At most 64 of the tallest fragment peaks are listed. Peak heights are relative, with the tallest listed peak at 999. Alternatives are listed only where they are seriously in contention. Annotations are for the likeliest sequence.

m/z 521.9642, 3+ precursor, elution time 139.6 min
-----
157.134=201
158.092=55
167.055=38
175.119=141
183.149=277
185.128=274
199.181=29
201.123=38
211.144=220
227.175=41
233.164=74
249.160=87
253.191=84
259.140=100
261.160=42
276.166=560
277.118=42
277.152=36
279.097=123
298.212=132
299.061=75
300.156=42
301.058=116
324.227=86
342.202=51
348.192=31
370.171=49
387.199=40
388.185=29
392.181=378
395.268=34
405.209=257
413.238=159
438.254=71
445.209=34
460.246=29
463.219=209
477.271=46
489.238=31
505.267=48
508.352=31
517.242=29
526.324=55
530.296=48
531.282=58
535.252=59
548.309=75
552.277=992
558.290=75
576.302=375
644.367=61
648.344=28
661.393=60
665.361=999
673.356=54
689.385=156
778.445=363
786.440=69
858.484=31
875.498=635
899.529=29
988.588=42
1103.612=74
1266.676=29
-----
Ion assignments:
ion	m/z
y1	175.119
y2	276.166
y3	405.209
y4	552.277
y5	665.361
y6	778.445
y7	875.498
y7++	438.254
y8	988.588
y9	1103.612
y10	1266.676
b2	185.128
b3	298.212
b5	576.302
b6	689.385
b7	786.440
b8	899.529
y1-NH3	158.092
y2-NH3	259.140
y3-H2O	387.199
y3-NH3	388.185
y4-NH3	535.252
b5-H2O	558.290
a2	157.134
a5	548.309
a6	661.393
int IP-CO	183.149
int LL-CO	199.181
int IP	211.144
int LL	227.175
int LF-CO	233.164
int IY-CO	249.160
int LF	261.160
int FE	277.118
int IY	277.152
int YD	279.097
int IPL	324.227
int AIY	348.192
int IYD	392.181
int AIYD	463.219
int YDIP	489.238
int IYDI	505.267
Candidate: LAIYDIPLLFETR (almost certain)
Error: -0.0 ppm | Intensity explained: 87% | Bond coverage: 11 of 12 | From protein: Dephospho-CoA kinase (coaE, Q6MIK8) | Protein positions: 109-121 | Species: Bdellovibrio bacteriovorus | Precursor neutral mass: 1562.871 Da | Order taken from the database: L1-A2

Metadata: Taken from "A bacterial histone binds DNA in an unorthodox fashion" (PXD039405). Conditions of this sample: organism: Bdellovibrio bacteriovorus; material: cells; extract: whole cell extract; method: Q Exactive, HCD, 120 min gradient. The digest was prepared with trypsin. Ions fragmented via HCD.